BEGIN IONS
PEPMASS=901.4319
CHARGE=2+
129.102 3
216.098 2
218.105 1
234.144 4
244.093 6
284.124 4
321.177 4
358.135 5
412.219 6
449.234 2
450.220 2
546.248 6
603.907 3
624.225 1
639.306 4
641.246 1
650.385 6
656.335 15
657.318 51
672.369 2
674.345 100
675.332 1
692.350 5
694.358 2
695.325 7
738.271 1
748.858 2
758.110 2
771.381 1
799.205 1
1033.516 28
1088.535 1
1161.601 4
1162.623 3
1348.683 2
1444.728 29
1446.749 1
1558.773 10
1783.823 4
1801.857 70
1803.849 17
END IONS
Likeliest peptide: [Carbamidomethyl]-GENPGEKPAAVSSAESSK
Est. probability: 0.45
Not ruled out: GE[Carbamidomethyl]NPGEKPAAVSSAESSK (prob. 0.25)
Positional isomers that this scan does not fully resolve.
Observed mass: 1800.849 Da
Peak identities for the first candidate: y1-H2O (129.10), a2 (216.10), y2 (234.14), b2 (244.09), PGE internal (284.12), y3 (321.18), b3 (358.14), PGEK internal (412.22), y4 (450.22), b6-NH3 (624.23), y14^2 (674.35), y7 (695.33), y16-NH3^2 (771.38), y11 (1033.52), y12 (1161.60), y15 (1444.73), y16 (1558.77), precursor (1801.86)

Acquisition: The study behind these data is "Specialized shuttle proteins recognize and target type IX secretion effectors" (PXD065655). Sample species: Flavobacterium johnsoniae. The sample: strain: CJ1827 (streptomycin-resistant derivative of ATCC 17061); material: cell lysate; medium: Casitone Yeast Extract (CYE); extract: anti-GFP co-immunoprecipitation after DSSO cross-linking. Proteins were cut into peptides with trypsin. Run on Q Exactive Plus. The software merged each recognised isotope cluster into one peak at charge 1.